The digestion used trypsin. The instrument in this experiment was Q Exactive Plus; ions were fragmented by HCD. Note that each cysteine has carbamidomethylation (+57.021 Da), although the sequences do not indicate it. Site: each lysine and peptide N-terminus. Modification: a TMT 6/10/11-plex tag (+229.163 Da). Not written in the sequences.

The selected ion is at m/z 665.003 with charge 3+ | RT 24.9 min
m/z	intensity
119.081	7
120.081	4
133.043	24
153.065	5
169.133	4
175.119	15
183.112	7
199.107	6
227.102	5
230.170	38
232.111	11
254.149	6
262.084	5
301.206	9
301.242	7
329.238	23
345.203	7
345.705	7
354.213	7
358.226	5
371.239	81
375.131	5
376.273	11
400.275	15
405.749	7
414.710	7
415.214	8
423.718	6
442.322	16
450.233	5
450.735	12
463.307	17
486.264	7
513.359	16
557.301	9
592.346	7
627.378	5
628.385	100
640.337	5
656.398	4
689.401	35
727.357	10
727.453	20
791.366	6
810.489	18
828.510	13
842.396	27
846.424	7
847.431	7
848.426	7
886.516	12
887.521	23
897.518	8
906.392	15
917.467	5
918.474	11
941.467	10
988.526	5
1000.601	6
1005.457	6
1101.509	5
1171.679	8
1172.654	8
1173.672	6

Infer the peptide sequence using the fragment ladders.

Charge 3+ and m/z 665.003 put the neutral mass of the precursor at 1991.987 Da.

y ladder from the C-terminus, baseline water + proton = 19.018:
y1 175.119: +156.101 = R
y3 371.239: +196.120 = possibly P + V
y4 486.264: +115.025 = D
y5 557.301: +71.037 = A
y7 791.366: +234.065 = possibly M(+15.99) + S
y8 906.392: +115.026 = D
y9 1005.457: +99.065 = V
Intact peptide (MH+) less the final y ion: 987.54 = a stretch of undetermined residues

b series | from N-terminus | start H+ (1.007):
b1 301.206: +300.199 = A with the terminal +229.16
b2 400.275: +99.069 = V
b3 513.359: +113.084 = L/I
b4 628.385: +115.026 = D
b5 727.453: +99.068 = V
b7 988.526: +261.073 = possibly C(+57.02) + T, or M(+15.99) + N

The steps fix AVLDV[gap 261.073]VD[gap 234.065]AD[gap 196.120]R, where a mass stands for residues that they leave open. L is written for L/I.

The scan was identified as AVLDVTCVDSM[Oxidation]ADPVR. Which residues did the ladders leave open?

TC[Carbamidomethyl] accounts for the 261.073 gap (calc. 261.078).
SM[Oxidation] accounts for the 234.065 gap (calc. 234.067).
PV accounts for the 196.120 gap (calc. 196.121).
Peptide mass: 1991.986 Da (calculated).

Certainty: confident, 99%
Identified fragments: immonium C(cam) at 133.043, y1 at 175.119, cleaved tag at 230.170, int(TC) at 262.084, b1 at 301.206, y3-NH3 at 354.213, y3 at 371.239, int(CVD) at 375.131, b2 at 400.275, y4 at 486.264, b3 at 513.359, y5 at 557.301, b4 at 628.385, y6-CH4SO at 640.337, b5 at 727.453, y7 at 791.366, b6-H2O at 810.489, y8-CH4SO at 842.396, y8 at 906.392, y9-CH4SO at 941.467, b7 at 988.526, y9 at 1005.457